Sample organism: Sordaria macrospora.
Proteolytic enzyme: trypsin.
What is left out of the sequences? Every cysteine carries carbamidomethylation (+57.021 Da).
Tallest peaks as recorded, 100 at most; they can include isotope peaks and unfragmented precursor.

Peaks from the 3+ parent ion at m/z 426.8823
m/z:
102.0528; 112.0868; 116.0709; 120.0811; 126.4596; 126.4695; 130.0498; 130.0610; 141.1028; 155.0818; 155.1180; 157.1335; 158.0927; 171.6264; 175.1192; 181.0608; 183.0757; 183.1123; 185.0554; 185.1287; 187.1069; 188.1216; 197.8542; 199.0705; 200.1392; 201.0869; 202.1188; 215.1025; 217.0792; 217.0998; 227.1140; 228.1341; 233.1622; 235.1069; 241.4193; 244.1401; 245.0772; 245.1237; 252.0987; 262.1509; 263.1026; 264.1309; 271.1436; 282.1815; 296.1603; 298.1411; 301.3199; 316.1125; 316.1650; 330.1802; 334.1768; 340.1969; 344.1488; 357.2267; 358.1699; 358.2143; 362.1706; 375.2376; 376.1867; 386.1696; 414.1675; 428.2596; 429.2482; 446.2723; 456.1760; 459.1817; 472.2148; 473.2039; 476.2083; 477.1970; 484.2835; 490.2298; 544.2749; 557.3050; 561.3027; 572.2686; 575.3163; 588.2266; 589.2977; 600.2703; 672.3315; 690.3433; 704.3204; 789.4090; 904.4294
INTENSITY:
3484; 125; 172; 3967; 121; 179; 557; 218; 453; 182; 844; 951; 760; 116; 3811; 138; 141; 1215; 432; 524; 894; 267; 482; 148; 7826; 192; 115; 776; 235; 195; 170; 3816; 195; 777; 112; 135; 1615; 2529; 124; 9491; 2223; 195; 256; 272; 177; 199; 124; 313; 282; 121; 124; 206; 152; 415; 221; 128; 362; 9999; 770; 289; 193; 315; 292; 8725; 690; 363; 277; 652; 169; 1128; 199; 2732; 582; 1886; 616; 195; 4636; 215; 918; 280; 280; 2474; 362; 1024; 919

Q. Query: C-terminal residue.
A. Arginine, R.

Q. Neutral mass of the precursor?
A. M = (m/z − 1.00728) × 3 = 1277.625 Da.

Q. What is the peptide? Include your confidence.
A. NLFDVDEAISR (prob. 0.99)

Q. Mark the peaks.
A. 112.09 = immonium R-NH3 | 120.08 = immonium F | 157.13 = int. AI-CO | 158.09 = y1-NH3 | 175.12 = y1 | 183.08 = int. EA-H2O | 185.13 = int. AI | 187.11 = int. DV-CO | 188.12 = y3^2+ | 200.14 = a2 | 201.09 = int. EA | 215.10 = int. DV | 228.13 = b2 | 235.11 = int. FD-CO | 244.14 = y2-H2O | 245.08 = int. DE | 245.12 = y2-NH3 | 262.15 = y2 | 263.10 = int. FD | 316.11 = int. DEA | 357.23 = y3-H2O | 362.17 = int. FDV | 375.24 = y3 | 376.19 = int. LFD | 428.26 = y4-H2O | 429.25 = y4-NH3 | 446.27 = y4 | 472.21 = b4-H2O | 473.20 = b4-NH3 | 477.20 = int. FDVD | 490.23 = b4 | 557.31 = y5-H2O | 561.30 = a5 | 572.27 = b5-NH3 | 575.32 = y5 | 589.30 = b5 | 672.33 = y6-H2O | 690.34 = y6 | 704.32 = b6 | 789.41 = y7 | 904.43 = y8

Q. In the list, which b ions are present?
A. b2, b4, b5 and b6.